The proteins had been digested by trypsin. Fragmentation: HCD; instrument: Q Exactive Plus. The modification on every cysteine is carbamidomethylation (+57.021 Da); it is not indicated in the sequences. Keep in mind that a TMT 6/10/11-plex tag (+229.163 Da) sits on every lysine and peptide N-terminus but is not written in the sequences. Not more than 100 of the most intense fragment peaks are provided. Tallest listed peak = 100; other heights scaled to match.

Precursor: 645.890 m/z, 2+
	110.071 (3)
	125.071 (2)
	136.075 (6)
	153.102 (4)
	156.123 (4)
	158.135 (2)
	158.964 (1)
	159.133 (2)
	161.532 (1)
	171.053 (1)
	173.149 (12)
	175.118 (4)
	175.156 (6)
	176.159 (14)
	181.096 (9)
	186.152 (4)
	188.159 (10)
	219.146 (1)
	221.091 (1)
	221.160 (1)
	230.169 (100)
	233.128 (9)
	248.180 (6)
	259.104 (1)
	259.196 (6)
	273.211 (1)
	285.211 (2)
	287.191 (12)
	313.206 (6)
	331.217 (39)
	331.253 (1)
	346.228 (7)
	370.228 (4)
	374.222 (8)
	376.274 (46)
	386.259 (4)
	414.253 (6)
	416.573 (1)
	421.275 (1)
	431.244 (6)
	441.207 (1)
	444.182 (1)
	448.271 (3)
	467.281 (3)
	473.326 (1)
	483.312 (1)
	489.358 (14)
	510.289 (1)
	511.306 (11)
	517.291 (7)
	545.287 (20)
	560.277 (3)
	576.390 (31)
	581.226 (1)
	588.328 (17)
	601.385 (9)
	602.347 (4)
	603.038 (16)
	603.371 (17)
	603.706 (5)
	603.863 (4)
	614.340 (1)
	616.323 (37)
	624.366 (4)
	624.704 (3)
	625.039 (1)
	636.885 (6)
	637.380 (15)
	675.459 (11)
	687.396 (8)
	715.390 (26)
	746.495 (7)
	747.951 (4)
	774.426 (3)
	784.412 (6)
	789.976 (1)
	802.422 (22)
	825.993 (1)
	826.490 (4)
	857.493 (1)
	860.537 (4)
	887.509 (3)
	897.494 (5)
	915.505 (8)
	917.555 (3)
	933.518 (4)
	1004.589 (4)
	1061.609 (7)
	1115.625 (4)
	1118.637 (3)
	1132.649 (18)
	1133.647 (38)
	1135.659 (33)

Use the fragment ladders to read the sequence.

From precursor m/z 645.890 and charge 2+, the neutral mass comes to 1289.765 Da.

The y ladder begins at 19.018 (water plus a proton) and is read from the C-terminus:
y1 376.274: +357.256 = K(+229.16)
y2 489.358: +113.084 = L/I
y3 576.390: +87.032 = S
y4 675.459: +99.069 = V
y5 746.495: +71.036 = A
y6 860.537: +114.042 = N
y7 917.555: +57.018 = G
y8 1004.589: +87.034 = S
From the end of the y ladder to the whole peptide (MH+): 286.18 = G with the terminal +229.16

b ions, from the N-terminus, starting at a proton (1.007):
b1 287.191: +286.184 = G with the terminal +229.16
b2 374.222: +87.031 = S
b3 431.244: +57.022 = G
b4 545.287: +114.043 = N
b5 616.323: +71.036 = A
b6 715.390: +99.067 = V
b7 802.422: +87.032 = S
b8 915.505: +113.083 = L/I
Whole peptide (MH+, less water) minus the last b ion: 357.26 = K(+229.16)

The matched peptide is GSGNAVSIK, calculated mass 1289.771 Da. The mass differences alone cannot distinguish L from I.

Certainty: secure
Peaks accounted for: whole tag 230.169, int. SGN 259.104, a1 259.196, b1 287.191, a2 346.228, b2 374.222, y1 376.274, b3 431.244, y2 489.358, a4 517.291, b4 545.287, y3 576.390, a5 588.328, b5 616.323, precursor-H2O²⁺ 636.885, precursor-NH3²⁺ 637.380, y4 675.459, a6 687.396, b6 715.390, y5 746.495, a7 774.426, b7-H2O 784.412, b7 802.422, y6 860.537, a8 887.509, b8-H2O 897.494, b8 915.505, y7 917.555, y8 1004.589